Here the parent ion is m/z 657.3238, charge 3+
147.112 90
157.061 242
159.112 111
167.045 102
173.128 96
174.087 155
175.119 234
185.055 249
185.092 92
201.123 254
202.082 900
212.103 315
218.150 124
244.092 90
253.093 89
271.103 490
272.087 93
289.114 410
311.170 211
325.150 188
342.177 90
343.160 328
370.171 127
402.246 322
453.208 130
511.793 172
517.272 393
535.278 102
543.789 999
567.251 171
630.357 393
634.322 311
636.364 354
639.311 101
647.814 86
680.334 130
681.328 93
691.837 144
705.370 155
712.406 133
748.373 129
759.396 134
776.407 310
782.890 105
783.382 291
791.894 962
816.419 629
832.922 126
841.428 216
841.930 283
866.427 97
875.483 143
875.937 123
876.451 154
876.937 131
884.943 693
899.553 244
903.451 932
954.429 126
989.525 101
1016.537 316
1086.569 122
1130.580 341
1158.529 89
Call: SNSVSLDHNLSGELDQVR [very strong]
Modified residues: none
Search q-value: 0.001
Neutral mass: 1968.950 Da
Order not fixed by the main ion series: S1-N2, Q16-V17
Fragment matches:
175.119: y(1)
402.246: y(3)
517.272: y(4)
630.357: y(5)
759.396: y(6)
816.419: y(7)
903.451: y(8)
1016.537: y(9)
1130.580: y(10)
634.322: y(11)++
691.837: y(12)++
748.373: y(13)++
791.894: y(14)++
841.428: y(15)++
884.943: y(16)++
202.082: b(2)
289.114: b(3)
954.429: b(9)
782.890: y(14)-H2O++
783.382: y(14)-NH3++
832.922: y(15)-NH3++
875.937: y(16)-H2O++
185.055: b(2)-NH3
271.103: b(3)-H2O
272.087: b(3)-NH3
370.171: b(4)-H2O
174.087: a(2)
173.128: int SL-CO
201.123: int SL
244.092: int DQ
253.093: int DH
343.160: int DQV
453.208: int SLDH
841.930: y(15)++ iso1

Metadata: Species: Arabidopsis thaliana. Sample details: material: seedling nuclei; time: 10 days old; genotype: DEK3 T313A-GFP (phospho-null); treatment: GFP immunoprecipitation; extract: anti-GFP pull-down of cross-linked nuclear extract. The digest was prepared with trypsin. The instrument was Q Exactive, and the fragmentation method was HCD.